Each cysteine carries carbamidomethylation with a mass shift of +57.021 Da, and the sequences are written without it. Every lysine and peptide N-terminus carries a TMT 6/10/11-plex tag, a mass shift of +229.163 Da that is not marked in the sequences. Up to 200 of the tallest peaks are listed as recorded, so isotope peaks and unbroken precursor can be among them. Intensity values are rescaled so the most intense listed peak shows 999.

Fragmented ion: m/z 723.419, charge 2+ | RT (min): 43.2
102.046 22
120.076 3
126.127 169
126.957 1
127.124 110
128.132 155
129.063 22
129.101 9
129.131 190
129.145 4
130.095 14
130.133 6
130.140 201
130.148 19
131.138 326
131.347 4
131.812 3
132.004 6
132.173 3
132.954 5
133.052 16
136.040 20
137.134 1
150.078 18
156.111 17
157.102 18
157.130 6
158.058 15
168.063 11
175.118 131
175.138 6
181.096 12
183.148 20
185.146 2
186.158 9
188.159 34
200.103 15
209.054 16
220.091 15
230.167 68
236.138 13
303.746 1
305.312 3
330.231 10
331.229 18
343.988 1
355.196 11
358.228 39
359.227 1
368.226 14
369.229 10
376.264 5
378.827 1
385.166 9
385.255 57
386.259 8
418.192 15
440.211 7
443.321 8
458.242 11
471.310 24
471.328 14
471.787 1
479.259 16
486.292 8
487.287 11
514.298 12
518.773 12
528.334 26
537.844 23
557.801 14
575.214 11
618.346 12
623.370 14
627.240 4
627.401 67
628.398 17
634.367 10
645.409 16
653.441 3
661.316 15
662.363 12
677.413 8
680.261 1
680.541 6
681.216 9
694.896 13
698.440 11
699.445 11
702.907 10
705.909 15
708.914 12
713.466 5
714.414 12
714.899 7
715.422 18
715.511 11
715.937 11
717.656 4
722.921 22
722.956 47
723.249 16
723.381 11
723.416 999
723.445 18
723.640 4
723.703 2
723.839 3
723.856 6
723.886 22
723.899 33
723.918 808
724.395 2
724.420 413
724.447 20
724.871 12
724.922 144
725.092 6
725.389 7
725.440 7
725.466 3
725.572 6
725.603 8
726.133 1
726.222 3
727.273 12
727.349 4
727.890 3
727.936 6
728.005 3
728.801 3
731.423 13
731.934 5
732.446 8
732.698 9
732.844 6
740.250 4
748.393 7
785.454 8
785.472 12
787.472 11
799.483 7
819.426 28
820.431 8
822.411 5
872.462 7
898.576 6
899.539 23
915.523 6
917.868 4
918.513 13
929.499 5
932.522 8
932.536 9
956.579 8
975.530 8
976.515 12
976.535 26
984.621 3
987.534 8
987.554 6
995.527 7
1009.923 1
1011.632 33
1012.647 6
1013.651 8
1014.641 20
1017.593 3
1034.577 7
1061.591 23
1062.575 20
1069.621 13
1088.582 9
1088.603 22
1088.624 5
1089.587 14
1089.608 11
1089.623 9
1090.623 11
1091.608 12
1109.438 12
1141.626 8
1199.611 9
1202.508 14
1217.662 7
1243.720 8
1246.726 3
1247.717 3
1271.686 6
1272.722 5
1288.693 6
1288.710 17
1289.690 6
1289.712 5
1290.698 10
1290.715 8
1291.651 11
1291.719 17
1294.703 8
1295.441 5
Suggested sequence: QLGVASFEPLR [0.99]
Modifications: only the fixed ones | Matched intensity: 49% | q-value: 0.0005 | Order not shown by the fragments: P9-L10
Peak assignments: y1 = 175.118 | y3 = 385.255 | y4 = 514.298 | y6 = 748.393 | y7 = 819.426 | y8 = 918.513 | y9 = 975.530 | y10 = 1088.603 | b1 = 358.228 | b2 = 471.310 | b3 = 528.334 | b4 = 627.401 | b5 = 698.440 | b6 = 785.472 | b7 = 932.536 | b8 = 1061.591 | y3-NH3 = 368.226 | y9-H2O 2+ = 479.259 | b7-NH3 = 915.523 | b9-NH3 = 1141.626 | a1 = 330.231 | a2 = 443.321 | precursor-H2O 2+ = 714.414 | precursor-NH3 2+ = 714.899 | precursor 2+ = 723.416 | whole tag = 230.167 | reporter = 126.127 | reporter = 127.124 | reporter = 128.132 | reporter = 129.131 | reporter = 129.145 | reporter = 130.133 | reporter = 130.140 | reporter = 130.148 | reporter = 131.138 | b1 iso1 = 359.227 | y3 iso1 = 386.259 | y7 iso1 = 820.431 | y10 iso1 = 1089.608

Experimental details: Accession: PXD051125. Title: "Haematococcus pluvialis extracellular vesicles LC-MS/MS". Conditions of this sample: organism: Haematococcus pluvialis; material: extracellular vesicles from culture medium; treatment: high light (350 µmol/m2/s) and sodium acetate (45 mM) stress; extract: exosome protein extraction kit, tryptic peptides; method: TMT labelling, HPLC fractionation, LC-MS/MS. The protease here was trypsin.